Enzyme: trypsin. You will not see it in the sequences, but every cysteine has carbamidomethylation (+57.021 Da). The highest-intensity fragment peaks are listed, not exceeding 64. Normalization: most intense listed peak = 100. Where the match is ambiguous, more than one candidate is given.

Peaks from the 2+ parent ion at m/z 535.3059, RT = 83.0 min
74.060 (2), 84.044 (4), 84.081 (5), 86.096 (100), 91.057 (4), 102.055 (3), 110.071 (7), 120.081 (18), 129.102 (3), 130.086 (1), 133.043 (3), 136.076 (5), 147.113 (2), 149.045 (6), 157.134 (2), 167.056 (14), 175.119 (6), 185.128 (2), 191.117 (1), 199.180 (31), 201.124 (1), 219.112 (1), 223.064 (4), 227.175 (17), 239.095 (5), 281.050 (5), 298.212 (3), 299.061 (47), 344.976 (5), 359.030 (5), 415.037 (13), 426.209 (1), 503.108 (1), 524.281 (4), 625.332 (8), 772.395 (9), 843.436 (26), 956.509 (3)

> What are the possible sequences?
ILAFTSYVR - 99%

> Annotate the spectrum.
immonium T: 74.060
immonium L/I: 86.096
immonium F: 120.081
immonium Y: 136.076
LA-CO internal: 157.134
y1: 175.119
LA internal: 185.128
AF-CO internal: 191.117
a2: 199.180
AF internal: 219.112
b2: 227.175
b3: 298.212
y4: 524.281
y5: 625.332
y6: 772.395
y7: 843.436

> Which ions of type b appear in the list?
b2 and b3.

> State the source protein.
Cobalt-zinc-cadmium resistance protein (NCTC13094_00981, A0A377RRZ7, Helicobacter pylori), residues 204 to 212 (shared; other genes: 36).

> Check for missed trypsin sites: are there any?
No missed sites.